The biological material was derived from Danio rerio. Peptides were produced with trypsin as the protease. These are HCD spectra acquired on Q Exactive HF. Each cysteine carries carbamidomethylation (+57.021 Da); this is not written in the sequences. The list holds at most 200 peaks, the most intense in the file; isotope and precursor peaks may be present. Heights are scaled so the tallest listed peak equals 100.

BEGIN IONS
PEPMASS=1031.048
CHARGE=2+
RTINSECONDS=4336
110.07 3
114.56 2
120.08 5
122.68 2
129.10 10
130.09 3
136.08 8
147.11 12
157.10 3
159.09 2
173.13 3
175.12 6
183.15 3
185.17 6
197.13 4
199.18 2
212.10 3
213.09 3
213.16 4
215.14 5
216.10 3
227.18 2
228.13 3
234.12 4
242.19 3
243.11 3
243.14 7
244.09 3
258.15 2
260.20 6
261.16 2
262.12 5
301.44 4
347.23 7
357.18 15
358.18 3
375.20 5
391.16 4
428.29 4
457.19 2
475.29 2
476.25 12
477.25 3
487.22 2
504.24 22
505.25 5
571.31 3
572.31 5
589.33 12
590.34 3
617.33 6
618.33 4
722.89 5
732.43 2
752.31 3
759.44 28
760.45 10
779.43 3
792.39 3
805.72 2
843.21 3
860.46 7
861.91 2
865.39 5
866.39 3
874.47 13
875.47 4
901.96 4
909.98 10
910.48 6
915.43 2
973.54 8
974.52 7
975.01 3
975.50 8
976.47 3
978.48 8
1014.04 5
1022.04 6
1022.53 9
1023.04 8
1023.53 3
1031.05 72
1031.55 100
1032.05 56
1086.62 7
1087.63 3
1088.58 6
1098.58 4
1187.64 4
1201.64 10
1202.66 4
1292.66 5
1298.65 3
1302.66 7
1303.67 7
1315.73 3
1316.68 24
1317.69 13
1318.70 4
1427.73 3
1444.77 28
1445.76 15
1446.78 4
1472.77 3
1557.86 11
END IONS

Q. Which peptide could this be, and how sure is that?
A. IENFIKDDLVDGLNQSIK (confident, 99%)

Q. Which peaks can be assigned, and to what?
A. 120.08 -> F immonium; 129.10 -> y1-H2O; 130.09 -> y1-NH3; 147.11 -> y1; 185.17 -> int LV-CO; 213.16 -> int LV; 215.14 -> a2; 216.10 -> int QS; 228.13 -> int LN; 234.12 -> int NF-CO; 242.19 -> y2-H2O; 243.11 -> int NQ; 243.14 -> b2; 244.09 -> int EN; 260.20 -> y2; 261.16 -> int FI; 262.12 -> int NF; 347.23 -> y3; 357.18 -> b3; 358.18 -> b3 13C; 375.20 -> int NFI; 391.16 -> int ENF; 475.29 -> y4; 476.25 -> a4; 477.25 -> a4 13C; 487.22 -> b4-NH3; 504.24 -> b4; 505.25 -> b4 13C; 572.31 -> y5-NH3; 589.33 -> y5; 590.34 -> y5 13C; 617.33 -> b5; 618.33 -> b5 13C; 722.89 -> y13++; 759.44 -> y7; 760.45 -> y7 13C; 779.43 -> y14++; 860.46 -> b7; 874.47 -> y8; 875.47 -> y8 13C; 909.98 -> y16++; 910.48 -> y16++ 13C; 973.54 -> y9; 974.52 -> y17++; 1022.04 -> precursor-H2O++; 1022.53 -> precursor-NH3++; 1023.04 -> precursor-NH3++ 13C; 1031.05 -> precursor++; 1031.55 -> precursor++ 13C; 1032.05 -> precursor++ 13C2; 1086.62 -> y10; 1088.58 -> b9; 1187.64 -> b10; 1201.64 -> y11; 1202.66 -> y11 13C; 1298.65 -> y12-H2O; 1302.66 -> b11; 1303.67 -> b11 13C; 1316.68 -> y12; 1317.69 -> y12 13C; 1318.70 -> y12 13C2; 1427.73 -> y13-NH3; 1444.77 -> y13; 1472.77 -> b13; 1557.86 -> y14

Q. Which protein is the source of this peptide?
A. Tetraspanin (zgc:64051, Q7T376), residues 107 to 124.

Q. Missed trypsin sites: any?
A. Count: 1. Location: after K6.